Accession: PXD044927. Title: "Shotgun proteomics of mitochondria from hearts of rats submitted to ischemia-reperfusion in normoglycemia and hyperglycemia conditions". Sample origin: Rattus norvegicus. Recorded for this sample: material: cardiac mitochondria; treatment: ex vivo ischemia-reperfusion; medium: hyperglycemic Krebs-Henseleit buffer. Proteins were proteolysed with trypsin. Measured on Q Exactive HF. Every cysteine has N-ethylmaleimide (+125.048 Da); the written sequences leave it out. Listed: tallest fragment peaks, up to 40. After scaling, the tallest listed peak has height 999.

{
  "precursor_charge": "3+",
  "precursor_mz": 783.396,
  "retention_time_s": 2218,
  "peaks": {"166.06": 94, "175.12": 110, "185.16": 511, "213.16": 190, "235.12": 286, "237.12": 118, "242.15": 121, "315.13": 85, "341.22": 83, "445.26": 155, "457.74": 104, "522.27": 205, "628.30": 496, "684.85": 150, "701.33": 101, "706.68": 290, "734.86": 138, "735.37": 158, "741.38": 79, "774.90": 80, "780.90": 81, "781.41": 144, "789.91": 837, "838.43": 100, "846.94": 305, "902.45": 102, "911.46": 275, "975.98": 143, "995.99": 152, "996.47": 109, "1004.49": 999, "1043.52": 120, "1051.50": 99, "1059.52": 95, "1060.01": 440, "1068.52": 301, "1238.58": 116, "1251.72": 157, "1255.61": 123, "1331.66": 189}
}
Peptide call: VLQGEENPLLPDEKPEDRNR [near certain]
Modifications: none | Chemical formula: C99H162N30O36 | Calculated monoisotopic mass: 2347.1768 Da | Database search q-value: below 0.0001 | Precursor neutral mass: 2347.166 Da | Order taken from the database: V1-L2, P11-D12, K14-D17, R18-N19
Identified fragments: y(1) at 175.12, a(2) at 185.16, b(2) at 213.16, internal LQ at 242.15, internal QGE at 315.13, b(3) at 341.22, y(3) at 445.26, y(7)^2 at 457.74, y(8)^2 at 522.27, y(10)^2 at 628.30, y(11)^2 at 684.85, y(12)^2 at 741.38, y(13)-H2O^2 at 780.90, y(13)-NH3^2 at 781.41, y(13)^2 at 789.91, y(14)-NH3^2 at 838.43, y(14)^2 at 846.94, y(15)-H2O^2 at 902.45, y(15)^2 at 911.46, y(16)^2 at 975.98, y(17)-NH3^2 at 995.99, y(17)^2 at 1004.49, y(8) at 1043.52, y(18)-H2O^2 at 1059.52, y(18)-NH3^2 at 1060.01, y(18)^2 at 1068.52, y(10)-NH3 at 1238.58, y(10) at 1255.61